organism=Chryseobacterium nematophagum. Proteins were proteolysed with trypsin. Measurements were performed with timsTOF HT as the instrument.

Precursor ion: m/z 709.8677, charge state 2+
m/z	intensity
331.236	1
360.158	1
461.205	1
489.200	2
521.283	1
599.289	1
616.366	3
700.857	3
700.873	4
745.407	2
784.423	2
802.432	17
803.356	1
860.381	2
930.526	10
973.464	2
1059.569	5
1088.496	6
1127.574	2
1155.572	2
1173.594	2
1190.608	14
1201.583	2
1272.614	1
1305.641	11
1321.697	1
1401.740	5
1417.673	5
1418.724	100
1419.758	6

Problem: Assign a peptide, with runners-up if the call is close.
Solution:
1. IDMEKGEGLDLAK, very strong, 99%

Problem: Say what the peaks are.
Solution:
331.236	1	y3
360.158	1	b3
461.205	1	a4
489.200	2	b4
521.283	1	y10-H2O++
599.289	1	b5-H2O
616.366	3	y6
700.857	3	precursor-H2O++
700.873	4	n/a
745.407	2	y7
784.423	2	y8-H2O
802.432	17	y8
803.356	1	b7
860.381	2	b8
930.526	10	y9
973.464	2	b9
1059.569	5	y10
1088.496	6	b10
1127.574	2	n/a
1155.572	2	n/a
1173.594	2	y11-NH3
1190.608	14	y11
1201.583	2	b11
1272.614	1	b12
1305.641	11	y12
1321.697	1	n/a
1401.740	5	n/a
1417.673	5	n/a
1418.724	100	precursor
1419.758	6	n/a

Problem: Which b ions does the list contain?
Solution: b3, b4, b7, b8, b9, b10, b11 and b12.